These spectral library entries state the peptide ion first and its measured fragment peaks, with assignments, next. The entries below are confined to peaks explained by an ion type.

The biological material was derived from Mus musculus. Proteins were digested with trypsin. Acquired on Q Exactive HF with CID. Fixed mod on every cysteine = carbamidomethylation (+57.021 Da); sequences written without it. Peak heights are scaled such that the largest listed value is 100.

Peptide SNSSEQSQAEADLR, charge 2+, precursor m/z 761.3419
288.203 14 y2
289.116 8 b3
358.135 13 b4-H2O
376.150 6 b4
403.231 20 y3
474.268 39 y4
487.176 24 b5-H2O
505.191 9 b5
603.309 46 y5
615.234 18 b6-H2O
633.248 19 b6
674.346 70 y6
702.260 13 b7-H2O
703.253 9 b7-NH3
720.277 10 b7
802.402 42 y7
831.313 8 b8-NH3
848.344 20 b8
871.421 9 y8-H2O
889.437 81 y8
901.351 6 b9-H2O
919.386 8 b9
999.477 14 y9-H2O
1017.497 51 y9
1146.539 21 y10
1233.575 14 y11
1320.600 24 y12
1521.681 100 precursor
Chance of being right: 99%